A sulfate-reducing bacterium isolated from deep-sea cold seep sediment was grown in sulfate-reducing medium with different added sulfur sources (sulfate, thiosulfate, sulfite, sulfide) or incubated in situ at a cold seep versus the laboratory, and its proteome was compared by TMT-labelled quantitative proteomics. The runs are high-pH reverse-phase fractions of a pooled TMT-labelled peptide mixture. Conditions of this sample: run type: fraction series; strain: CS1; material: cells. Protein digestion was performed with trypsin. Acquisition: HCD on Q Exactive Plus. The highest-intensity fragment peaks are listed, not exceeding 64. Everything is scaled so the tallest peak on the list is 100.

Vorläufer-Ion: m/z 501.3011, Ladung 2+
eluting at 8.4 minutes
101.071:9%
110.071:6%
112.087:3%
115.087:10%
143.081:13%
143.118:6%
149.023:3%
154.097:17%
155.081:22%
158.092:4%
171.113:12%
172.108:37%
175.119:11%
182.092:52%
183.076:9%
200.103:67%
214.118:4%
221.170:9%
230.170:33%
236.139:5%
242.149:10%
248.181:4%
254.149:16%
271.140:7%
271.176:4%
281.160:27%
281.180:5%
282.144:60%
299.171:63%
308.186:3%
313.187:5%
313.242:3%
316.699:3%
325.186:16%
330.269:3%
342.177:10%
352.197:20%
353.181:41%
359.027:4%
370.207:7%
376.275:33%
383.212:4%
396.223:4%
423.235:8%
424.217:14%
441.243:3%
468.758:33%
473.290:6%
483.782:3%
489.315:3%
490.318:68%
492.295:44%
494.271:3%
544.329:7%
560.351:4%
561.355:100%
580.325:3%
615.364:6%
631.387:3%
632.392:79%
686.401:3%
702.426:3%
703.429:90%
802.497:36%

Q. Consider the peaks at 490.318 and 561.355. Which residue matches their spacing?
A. The gap is 71.037, which matches alanine (A), residue mass 71.037.

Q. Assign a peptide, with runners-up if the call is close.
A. QAVAAANK(+229.16) - 0.99

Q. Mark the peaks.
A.
376.275,y1
490.318,y2
561.355,y3
632.392,y4
316.699,y4++
703.429,y5
802.497,y6
200.103,b2
299.171,b3
370.207,b4
441.243,b5
473.290,y2-NH3
544.329,y3-NH3
615.364,y4-NH3
308.186,y4-NH3++
686.401,y5-NH3
182.092,b2-H2O
183.076,b2-NH3
281.160,b3-H2O
282.144,b3-NH3
352.197,b4-H2O
353.181,b4-NH3
423.235,b5-H2O
424.217,b5-NH3
494.271,b6-H2O
101.071,a1
172.108,a2
271.176,a3
492.295,p-H2O++
115.087,AA-CO internal
143.081,AA internal
143.118,AV-CO internal
171.113,AV internal
214.118,AAA internal
242.149,AVA internal
313.187,AVAA internal
230.170,cleaved tag

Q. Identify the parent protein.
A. Branched-chain amino acid ABC transporter substrate-binding protein (DQK91_04950, A0A6P1ZNW6), residues 83 to 90.

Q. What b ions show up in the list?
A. b2, b3, b4 and b5.